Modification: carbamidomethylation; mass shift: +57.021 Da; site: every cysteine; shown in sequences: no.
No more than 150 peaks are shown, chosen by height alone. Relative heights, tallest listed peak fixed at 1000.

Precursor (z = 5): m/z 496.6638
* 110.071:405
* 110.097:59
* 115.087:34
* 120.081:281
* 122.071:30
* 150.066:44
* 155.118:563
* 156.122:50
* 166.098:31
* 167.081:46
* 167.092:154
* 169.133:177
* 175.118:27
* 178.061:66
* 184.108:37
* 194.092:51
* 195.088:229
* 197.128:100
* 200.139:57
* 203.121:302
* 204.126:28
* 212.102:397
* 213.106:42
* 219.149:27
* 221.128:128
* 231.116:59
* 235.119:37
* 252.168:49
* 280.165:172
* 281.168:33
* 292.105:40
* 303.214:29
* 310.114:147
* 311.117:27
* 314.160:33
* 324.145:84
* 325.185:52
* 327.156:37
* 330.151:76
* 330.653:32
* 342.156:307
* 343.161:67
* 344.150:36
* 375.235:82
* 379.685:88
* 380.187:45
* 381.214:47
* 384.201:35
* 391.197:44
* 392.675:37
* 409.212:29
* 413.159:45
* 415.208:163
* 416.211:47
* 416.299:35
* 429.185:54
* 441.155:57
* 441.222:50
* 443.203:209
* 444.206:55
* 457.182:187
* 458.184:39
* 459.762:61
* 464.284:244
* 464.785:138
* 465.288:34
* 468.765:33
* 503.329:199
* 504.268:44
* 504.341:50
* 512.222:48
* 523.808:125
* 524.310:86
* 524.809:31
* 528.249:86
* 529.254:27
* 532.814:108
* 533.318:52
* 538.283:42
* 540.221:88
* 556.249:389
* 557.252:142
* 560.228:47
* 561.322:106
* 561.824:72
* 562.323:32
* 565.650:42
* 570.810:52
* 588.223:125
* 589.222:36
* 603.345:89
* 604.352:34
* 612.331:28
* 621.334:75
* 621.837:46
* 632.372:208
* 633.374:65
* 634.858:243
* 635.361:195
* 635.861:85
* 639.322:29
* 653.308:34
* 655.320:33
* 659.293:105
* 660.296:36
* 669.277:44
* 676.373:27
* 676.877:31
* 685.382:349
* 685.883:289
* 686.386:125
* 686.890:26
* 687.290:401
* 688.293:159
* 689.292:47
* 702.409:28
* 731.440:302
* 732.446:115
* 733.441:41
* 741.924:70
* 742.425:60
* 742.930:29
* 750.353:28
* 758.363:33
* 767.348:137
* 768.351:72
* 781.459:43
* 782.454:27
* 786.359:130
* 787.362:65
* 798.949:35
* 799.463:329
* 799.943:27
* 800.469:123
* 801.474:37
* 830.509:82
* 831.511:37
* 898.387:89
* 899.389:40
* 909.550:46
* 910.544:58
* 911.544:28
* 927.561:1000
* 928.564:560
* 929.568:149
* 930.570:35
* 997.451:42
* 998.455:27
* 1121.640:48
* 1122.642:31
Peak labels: y2 +RK (303.214) | y3 +L (416.299) | y4 +S (503.329) | y4^2+ (252.168) | y5 +E (632.372) | y6 +V (731.440) | y7 +V (830.509) | y8 +P (927.561) | y8^2+ (464.284) | y9^2+ +H (532.814) | y10 +G (1121.640) | y10^2+ (561.322) | y11^2+ +F (634.858) | y12^2+ +T (685.382) | y13^2+ +I (741.924) | y14^2+ +N (798.949) | b2 +VM (231.116) | b5 +DGH (540.221) | b6 +F (687.290) | b6^2+ (344.150) | b7 +V (786.359) | b9 +PN (997.451) | y3-17^2+ (200.139) | y8-18 (909.550) | y9-18^2+ (523.808) | y12-18^2+ (676.373) | b6-18 (669.277) | a2 (203.121) | a6 (659.293) | a7 (758.363) | GH-28 internal (167.092) | VP-28 internal (169.133) | PN-28 internal (184.108) | GH internal (195.088) | VP internal (197.128) | PN internal (212.102) | HP internal (235.119) | DGH internal (310.114) | PNI internal (325.185) | GHF internal (342.156) | HFV internal (384.201) | MDGH internal (441.155) | GHFV internal (441.222) | TFGH internal (443.203) | DGHF internal (457.182) | imm H (110.071) | imm F (120.081) | a2 isotope (204.126) | PN internal isotope (213.106) | DGH internal isotope (311.117) | GHF internal isotope (343.161) | TFGH internal isotope (444.206) | DGHF internal isotope (458.184) | y8^2+ isotope (464.785) | y8^2+ 2nd isotope (465.288) | y9-18^2+ isotope (524.310) | y9-18^2+ 2nd isotope (524.809) | y9^2+ isotope (533.318) | y10^2+ isotope (561.824) | y10^2+ 2nd isotope (562.323) | y5 isotope (633.374) | y11^2+ isotope (635.361) | y11^2+ 2nd isotope (635.861) | a6 isotope (660.296) | y12-18^2+ isotope (676.877) | y12^2+ isotope (685.883) | y12^2+ 2nd isotope (686.386) | y12^2+ 3rd isotope (686.890) | b6 isotope (688.293) | b6 2nd isotope (689.292) | y6 isotope (732.446) | y13^2+ isotope (742.425) | y13^2+ 2nd isotope (742.930) | b7 isotope (787.362) | y7 isotope (831.511) | y8 isotope (928.564) | y8 2nd isotope (929.568) | y8 3rd isotope (930.570) | b9 isotope (998.455) | y10 isotope (1122.642)
Possible sequences:
1. VMDGHFVPNITFGHPVVESLRK | near certain
Mass error: -0.6 ppm | Cleavages seen: 17 of 21 | Measured neutral mass: 2478.283 Da

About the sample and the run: organism=Homo sapiens. Method used for fragmentation: HCD.